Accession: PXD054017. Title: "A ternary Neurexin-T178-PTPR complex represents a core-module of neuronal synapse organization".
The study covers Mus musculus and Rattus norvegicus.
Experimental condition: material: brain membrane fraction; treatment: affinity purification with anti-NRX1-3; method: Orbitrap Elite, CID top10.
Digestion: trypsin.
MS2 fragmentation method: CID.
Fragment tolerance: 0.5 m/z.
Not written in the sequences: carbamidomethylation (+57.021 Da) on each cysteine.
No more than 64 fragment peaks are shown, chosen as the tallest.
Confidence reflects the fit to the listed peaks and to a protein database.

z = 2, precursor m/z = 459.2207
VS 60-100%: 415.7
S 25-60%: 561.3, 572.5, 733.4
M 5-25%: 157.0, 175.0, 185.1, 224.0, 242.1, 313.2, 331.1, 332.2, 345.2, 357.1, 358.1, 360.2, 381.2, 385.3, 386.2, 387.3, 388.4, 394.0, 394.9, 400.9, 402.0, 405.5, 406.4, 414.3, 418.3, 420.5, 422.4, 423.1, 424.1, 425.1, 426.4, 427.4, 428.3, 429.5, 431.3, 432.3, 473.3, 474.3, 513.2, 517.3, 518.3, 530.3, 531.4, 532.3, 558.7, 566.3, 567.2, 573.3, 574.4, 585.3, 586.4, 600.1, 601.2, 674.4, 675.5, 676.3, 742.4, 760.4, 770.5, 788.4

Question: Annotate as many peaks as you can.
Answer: 175.0 y1+; 345.2 y3+; 474.3 y4+; 561.3 y5+; 676.3 y6+; 733.4 y7+; 415.7 y8++; 185.1 b2+; 242.1 b3+; 357.1 b4+; 224.0 b3-H2O+; 157.0 a2+

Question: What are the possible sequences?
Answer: SPGDSELGR
Reliability: very strong

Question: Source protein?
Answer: Nucleolar protein 4-like (Nol4l, A0ABK0LMK3, Rattus norvegicus), residues 17 to 25 (shared; other genes: 1).

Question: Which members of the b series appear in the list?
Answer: b2, b3 and b4.

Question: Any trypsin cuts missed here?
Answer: Count: 0.

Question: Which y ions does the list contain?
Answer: y1, y3, y4, y5, y6, y7 and y8.